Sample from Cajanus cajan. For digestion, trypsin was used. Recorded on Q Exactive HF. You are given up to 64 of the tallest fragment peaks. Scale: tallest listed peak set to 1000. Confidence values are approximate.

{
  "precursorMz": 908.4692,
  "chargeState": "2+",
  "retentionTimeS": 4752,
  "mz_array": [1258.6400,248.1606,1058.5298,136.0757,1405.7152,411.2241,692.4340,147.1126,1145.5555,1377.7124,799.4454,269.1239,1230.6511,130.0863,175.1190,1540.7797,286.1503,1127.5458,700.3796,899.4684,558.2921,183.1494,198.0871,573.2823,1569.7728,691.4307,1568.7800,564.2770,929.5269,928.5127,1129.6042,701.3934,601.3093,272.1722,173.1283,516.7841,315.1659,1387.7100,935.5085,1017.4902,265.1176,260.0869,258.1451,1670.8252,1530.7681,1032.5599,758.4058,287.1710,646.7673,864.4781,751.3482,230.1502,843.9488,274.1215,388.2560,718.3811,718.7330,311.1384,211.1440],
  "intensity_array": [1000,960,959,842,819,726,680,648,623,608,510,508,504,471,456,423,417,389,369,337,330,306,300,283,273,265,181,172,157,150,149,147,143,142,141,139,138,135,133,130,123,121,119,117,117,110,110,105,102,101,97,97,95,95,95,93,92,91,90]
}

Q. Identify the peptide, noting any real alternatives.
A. ERPAFVVSGDSLFYTK [99%]

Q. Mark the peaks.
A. 147.1126 -> y1; 248.1606 -> y2; 411.2241 -> y3; 558.2921 -> y4; 758.4058 -> y6; 1017.4902 -> y9; 1530.7681 -> y14; 843.9488 -> y15++; 286.1503 -> b2; 601.3093 -> b5; 700.3796 -> b6; 799.4454 -> b7; 1058.5298 -> b10; 1145.5555 -> b11; 573.2823 -> b11++; 1258.6400 -> b12; 1405.7152 -> b13; 1568.7800 -> b14; 130.0863 -> y1-NH3; 230.1502 -> y2-H2O; 269.1239 -> b2-NH3; 1127.5458 -> b11-H2O; 564.2770 -> b11-H2O++; 1387.7100 -> b13-H2O; 1230.6511 -> a12; 1377.7124 -> a13; 1540.7797 -> a14; 899.4684 -> p-H2O++; 260.0869 -> SGD internal; 265.1176 -> YT internal; 311.1384 -> FY internal; 136.0757 -> Imm-Y; 1569.7728 -> b14 iso1

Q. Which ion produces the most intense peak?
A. The ion observed at m/z 1258.6400 is b12. It represents the first 12 residues (ERPAFVVSGDSL), charge 1+.